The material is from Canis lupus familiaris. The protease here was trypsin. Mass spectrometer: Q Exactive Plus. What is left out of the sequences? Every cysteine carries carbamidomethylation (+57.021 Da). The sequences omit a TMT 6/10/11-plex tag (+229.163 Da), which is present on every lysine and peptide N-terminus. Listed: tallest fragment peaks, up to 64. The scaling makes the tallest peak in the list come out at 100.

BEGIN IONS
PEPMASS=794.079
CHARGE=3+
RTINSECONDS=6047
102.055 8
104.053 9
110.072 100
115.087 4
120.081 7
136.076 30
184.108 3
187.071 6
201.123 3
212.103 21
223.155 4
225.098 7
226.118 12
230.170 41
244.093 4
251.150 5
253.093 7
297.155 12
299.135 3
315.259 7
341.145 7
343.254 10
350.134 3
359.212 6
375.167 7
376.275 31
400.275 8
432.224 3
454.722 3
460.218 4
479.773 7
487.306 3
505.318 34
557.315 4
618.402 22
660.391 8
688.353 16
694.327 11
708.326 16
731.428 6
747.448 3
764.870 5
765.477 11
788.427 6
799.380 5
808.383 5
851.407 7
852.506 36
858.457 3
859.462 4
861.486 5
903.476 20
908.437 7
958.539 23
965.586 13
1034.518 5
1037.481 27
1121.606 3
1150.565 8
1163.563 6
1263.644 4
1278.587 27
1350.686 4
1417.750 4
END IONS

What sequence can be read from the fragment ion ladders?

The precursor ion at m/z 794.079 carries charge 3+, so its neutral mass is 2379.215 Da.

The y series goes from the C-terminus, and its starting value is water plus a proton (19.018):
y1 376.275: +357.257 = K(+229.16)
y2 505.318: +129.043 = E
y3 618.402: +113.084 = L/I
y4 765.477: +147.075 = F
y5 852.506: +87.029 = S
y6 965.586: +113.080 = L/I
Remainder from the last y ion to MH+: 1414.64 = residues left unassigned

b ladder, starting at 1.007 for a proton, read from the N-terminus:
b1 343.254: +342.247 = L/I with the terminal +229.16
b2 400.275: +57.021 = G
b4 660.391: +260.116 = a gap that may be L/I + M(+15.99), or P + Y (this step gives no order)
b5 731.428: +71.037 = A
b7 903.476: +172.048 = a gap that may be D + G (this step gives no order)
b8 1034.518: +131.042 = M
b9 1163.563: +129.045 = E
b10 1278.587: +115.024 = D

Between the cleavages of b 1278.587 and y 965.586, by the precursor mass: 137.06 = H

These singly charged ions give only part of the sequence: LG{260.116}A{172.048}MEDHLSFLEK. L stands for leucine or isoleucine, which have the same mass.

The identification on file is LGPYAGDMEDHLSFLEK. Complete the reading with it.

260.116 Da is PY, whose residues add up to 260.116.
172.048 Da is GD, whose residues add up to 172.048.
Its calculated mass is 2379.219 Da, and the precursor gives 2379.215.

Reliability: 0.99
Matched peaks: 376.275 (y1), 505.318 (y2), 618.402 (y3), 765.477 (y4), 852.506 (y5), 965.586 (y6), 343.254 (b1), 400.275 (b2), 660.391 (b4), 731.428 (b5), 903.476 (b7), 1034.518 (b8), 1163.563 (b9), 1278.587 (b10), 708.326 (b11²⁺), 764.870 (b12²⁺), 808.383 (b13²⁺), 487.306 (y2-H2O), 799.380 (b13-H2O²⁺), 315.259 (a1), 201.123 (internal LS), 223.155 (internal HL-CO), 225.098 (internal DH-CO), 244.093 (internal AGD), 251.150 (internal HL), 253.093 (internal DH), 102.055 (imm(E)), 104.053 (imm(M)), 110.072 (imm(H)), 120.081 (imm(F)), 136.076 (imm(Y)), 230.170 (cleaved tag)